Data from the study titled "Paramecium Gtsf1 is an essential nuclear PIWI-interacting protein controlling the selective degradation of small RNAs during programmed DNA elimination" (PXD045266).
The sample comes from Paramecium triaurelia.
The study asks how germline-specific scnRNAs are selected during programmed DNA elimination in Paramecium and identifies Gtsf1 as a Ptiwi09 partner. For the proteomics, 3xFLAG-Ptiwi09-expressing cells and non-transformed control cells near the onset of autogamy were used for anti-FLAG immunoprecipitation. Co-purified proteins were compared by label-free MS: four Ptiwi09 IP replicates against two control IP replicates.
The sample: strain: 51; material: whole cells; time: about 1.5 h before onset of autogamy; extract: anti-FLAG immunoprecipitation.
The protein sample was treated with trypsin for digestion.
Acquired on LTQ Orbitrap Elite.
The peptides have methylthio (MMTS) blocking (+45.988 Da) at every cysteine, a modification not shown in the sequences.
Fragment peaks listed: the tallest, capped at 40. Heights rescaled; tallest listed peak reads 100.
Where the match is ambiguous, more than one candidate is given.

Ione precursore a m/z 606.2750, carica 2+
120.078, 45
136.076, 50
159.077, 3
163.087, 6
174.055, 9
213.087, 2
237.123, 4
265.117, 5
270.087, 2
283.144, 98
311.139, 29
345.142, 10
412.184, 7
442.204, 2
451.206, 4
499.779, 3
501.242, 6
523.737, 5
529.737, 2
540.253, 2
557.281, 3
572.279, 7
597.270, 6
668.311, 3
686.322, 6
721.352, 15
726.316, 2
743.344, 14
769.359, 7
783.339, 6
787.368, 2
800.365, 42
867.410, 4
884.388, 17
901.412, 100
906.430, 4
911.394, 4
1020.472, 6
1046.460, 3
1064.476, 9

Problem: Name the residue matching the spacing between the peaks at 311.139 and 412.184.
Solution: The gap amounts to 101.045; the matching residue is threonine (T) at residue mass 101.048.

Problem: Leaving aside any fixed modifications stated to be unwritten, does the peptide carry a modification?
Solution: No, none to report.

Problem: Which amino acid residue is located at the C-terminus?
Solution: N, asparagine.

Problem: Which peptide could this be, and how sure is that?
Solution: {"FYTGGNARPDN": 0.99}

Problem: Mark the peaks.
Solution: 901.412 is y9, 283.144 is a2, 136.076 is immonium Y, 800.365 is y8, 311.139 is b2, 884.388 is y9-NH3, 743.344 is y7, 345.142 is y3, 1064.476 is y10, 572.279 is y5, 412.184 is b3, 686.322 is y6, 783.339 is y8-NH3, 597.270 is precursor-H2O^2, 501.242 is y4, 523.737 is y10-H2O^2, 265.117 is int. YT, 867.410 is b8, 237.123 is int. YT-CO, 451.206 is y9^2, 668.311 is y6-H2O, 159.077 is int. TG, 1046.460 is y10-H2O, 442.204 is y9-H2O^2, 726.316 is y7-NH3, 540.253 is b10^2, 213.087 is int. PD

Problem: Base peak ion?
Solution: The ion at m/z 901.412 is y9, corresponding to the last 9 residues (TGGNARPDN), charge 1+.